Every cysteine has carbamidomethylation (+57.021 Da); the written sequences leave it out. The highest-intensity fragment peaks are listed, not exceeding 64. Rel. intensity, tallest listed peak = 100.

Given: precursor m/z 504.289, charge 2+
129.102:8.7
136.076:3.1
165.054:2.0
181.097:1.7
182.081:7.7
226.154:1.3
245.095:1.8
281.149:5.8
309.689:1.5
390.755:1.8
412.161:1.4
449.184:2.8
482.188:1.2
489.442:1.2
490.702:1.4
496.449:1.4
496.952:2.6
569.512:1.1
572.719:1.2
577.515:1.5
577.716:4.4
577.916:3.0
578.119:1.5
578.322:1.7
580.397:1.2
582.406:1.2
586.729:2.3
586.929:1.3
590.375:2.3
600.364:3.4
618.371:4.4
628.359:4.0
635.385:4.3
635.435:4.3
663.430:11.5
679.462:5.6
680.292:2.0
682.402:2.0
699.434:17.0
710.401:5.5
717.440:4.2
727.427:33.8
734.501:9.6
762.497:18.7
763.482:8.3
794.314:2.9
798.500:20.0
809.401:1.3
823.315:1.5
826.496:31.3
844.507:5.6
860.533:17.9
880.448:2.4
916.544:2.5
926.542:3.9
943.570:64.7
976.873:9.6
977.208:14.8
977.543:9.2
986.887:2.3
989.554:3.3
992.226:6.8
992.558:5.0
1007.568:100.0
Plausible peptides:
  M[Oxidation]PKRVVVY 0.99
Mods: oxidation on M1
Formula: C46H78N12O11S
Calculated monoisotopic mass: 1006.5634 Da
Explained intensity: 59%
Backbone bonds with an ion: 6 of 7
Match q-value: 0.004
From protein: E3 ubiquitin-protein ligase HECTD3 (HECTD3, Q5T447)
Position in protein: 306-313
Order not shown by the fragments: R4-V5
Annotated peaks: imm Y at 136.076, b2-CH4SO at 181.097, y1 at 182.081, b2 at 245.095, y2 at 281.149, a5 at 600.364, b5 at 628.359, y5 at 635.385, b6-CH4SO at 663.430, internal PKRVVV at 679.462, a6 at 699.434, b6-NH3 at 710.401, b6 at 727.427, b7-CH4SO at 762.497, y6 at 763.482, a7 at 798.500, b7 at 826.496, y7 at 860.533, prec at 1007.568

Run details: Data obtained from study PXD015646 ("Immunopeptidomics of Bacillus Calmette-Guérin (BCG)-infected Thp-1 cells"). Sample details: organism: Homo sapiens infected with Mycobacterium bovis BCG; strain: THP-1; material: macrophage-like cells (PMA-differentiated); treatment: infection with BCG-GFP; extract: HLA class I-bound peptides (W6/32 immunoprecipitation); fraction: pooled even HPLC fractions. The peptides under study were measured in the absence of a protease digestion step. What were the spectra measured on? Orbitrap Fusion Lumos.